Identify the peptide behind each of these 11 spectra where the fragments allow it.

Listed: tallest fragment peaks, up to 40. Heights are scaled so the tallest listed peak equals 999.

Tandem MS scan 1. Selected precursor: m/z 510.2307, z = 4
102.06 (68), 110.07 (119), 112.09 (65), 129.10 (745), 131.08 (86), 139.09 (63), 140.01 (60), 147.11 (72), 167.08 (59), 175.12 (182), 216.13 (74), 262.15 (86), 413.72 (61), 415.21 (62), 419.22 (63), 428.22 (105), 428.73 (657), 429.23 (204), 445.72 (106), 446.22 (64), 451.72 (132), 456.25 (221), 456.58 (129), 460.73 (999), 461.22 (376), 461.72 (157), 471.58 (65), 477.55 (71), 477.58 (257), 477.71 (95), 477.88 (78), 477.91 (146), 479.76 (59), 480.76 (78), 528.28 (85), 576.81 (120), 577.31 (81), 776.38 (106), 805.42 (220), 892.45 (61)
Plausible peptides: none found

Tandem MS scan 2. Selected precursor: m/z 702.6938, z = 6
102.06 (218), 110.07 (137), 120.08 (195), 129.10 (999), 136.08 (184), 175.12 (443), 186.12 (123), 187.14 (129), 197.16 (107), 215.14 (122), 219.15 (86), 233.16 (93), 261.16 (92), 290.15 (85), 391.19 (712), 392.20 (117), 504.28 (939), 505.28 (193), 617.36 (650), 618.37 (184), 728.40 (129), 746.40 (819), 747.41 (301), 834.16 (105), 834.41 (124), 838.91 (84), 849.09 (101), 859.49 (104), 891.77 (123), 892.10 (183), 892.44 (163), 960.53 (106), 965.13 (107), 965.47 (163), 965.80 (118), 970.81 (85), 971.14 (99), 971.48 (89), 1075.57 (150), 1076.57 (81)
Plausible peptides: unidentified

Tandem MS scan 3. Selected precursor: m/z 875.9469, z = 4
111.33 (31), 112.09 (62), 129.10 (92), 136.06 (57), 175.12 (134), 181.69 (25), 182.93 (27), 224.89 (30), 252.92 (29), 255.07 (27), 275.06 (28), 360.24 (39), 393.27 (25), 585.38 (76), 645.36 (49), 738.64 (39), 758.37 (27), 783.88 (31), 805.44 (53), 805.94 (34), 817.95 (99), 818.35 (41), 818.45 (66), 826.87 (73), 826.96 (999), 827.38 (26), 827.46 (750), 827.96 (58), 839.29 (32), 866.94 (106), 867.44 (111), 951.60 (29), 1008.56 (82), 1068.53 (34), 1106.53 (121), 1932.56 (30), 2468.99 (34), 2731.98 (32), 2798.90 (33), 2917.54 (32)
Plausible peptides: unidentified

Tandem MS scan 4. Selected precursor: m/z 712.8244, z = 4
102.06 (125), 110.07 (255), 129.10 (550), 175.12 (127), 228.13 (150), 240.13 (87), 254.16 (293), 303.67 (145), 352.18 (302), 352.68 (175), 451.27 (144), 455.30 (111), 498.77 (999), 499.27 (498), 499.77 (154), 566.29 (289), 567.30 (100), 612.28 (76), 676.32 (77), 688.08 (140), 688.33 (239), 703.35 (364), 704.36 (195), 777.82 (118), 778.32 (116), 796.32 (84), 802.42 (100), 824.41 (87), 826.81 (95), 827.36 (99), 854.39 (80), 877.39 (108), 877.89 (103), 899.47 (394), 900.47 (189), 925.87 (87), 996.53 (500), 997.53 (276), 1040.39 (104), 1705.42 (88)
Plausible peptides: not identified

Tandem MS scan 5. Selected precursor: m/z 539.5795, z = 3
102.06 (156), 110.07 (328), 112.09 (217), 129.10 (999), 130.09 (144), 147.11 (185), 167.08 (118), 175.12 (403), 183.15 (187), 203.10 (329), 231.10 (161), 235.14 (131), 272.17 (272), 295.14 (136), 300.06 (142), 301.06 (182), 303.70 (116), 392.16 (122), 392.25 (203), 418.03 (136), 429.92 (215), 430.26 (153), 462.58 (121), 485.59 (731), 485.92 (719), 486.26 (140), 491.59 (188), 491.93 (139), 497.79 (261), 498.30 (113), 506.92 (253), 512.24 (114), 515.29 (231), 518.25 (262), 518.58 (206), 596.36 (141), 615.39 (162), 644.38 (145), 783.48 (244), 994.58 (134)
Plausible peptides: unknown

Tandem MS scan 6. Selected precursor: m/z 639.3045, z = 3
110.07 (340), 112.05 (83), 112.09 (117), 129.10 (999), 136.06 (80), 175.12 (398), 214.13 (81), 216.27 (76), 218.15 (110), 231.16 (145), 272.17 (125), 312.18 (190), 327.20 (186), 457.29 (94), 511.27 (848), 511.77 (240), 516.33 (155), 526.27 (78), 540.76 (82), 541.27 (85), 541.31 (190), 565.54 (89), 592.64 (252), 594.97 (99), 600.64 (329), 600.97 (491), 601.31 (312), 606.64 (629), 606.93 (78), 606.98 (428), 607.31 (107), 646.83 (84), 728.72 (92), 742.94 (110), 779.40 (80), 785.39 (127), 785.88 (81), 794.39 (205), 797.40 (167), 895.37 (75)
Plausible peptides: no reliable match

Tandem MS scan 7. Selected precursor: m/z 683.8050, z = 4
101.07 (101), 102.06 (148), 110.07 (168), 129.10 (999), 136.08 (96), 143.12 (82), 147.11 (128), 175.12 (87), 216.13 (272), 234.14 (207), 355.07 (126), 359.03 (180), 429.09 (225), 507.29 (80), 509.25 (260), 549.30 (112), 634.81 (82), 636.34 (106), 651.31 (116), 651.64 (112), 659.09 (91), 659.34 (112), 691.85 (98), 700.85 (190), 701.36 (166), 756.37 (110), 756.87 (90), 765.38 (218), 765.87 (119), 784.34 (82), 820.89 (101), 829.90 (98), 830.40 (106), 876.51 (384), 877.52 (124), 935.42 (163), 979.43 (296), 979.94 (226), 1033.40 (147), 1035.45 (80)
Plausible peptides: unidentified

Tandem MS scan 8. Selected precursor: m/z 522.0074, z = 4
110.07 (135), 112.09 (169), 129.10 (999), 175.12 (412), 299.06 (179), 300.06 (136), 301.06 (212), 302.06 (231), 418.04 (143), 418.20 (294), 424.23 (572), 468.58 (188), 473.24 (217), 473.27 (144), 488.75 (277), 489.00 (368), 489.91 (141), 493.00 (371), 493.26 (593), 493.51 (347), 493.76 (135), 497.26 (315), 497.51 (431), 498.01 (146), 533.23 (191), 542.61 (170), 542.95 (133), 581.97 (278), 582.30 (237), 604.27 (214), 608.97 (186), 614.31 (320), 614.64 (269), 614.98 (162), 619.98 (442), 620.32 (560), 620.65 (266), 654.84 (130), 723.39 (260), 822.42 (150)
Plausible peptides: unidentified

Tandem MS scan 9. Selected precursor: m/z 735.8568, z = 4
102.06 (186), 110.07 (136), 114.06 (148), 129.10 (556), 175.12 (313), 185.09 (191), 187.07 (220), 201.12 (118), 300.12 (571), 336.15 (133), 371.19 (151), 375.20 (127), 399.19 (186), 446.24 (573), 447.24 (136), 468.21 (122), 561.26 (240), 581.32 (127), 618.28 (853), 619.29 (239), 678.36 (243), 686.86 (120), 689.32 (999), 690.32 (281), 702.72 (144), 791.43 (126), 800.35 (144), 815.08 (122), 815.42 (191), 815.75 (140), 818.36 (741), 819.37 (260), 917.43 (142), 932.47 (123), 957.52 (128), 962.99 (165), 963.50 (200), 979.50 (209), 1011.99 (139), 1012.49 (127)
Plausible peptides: unassigned

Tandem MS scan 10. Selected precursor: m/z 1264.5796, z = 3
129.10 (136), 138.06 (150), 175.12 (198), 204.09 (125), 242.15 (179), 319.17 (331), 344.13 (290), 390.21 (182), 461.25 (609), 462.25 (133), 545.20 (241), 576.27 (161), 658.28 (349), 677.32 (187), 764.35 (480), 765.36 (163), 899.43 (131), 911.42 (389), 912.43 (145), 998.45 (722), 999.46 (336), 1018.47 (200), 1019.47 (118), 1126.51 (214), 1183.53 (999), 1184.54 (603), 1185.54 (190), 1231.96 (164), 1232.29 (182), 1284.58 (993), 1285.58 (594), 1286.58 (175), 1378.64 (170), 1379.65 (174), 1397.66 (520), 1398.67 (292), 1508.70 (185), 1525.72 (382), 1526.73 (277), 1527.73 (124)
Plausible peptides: unassigned

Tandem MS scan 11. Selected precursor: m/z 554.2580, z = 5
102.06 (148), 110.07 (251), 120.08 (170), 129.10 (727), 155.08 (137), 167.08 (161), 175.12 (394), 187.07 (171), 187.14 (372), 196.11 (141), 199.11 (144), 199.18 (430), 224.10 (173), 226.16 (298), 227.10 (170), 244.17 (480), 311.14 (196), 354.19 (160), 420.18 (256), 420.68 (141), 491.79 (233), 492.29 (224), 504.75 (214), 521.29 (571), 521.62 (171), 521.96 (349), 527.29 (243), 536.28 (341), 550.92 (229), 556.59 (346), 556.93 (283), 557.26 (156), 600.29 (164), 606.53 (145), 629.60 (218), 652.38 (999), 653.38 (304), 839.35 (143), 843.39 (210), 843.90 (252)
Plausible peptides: unknown

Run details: Sample: Homo sapiens. The instrument in this experiment was Q Exactive HF. Fragment m/z values are accurate only to about 0.5.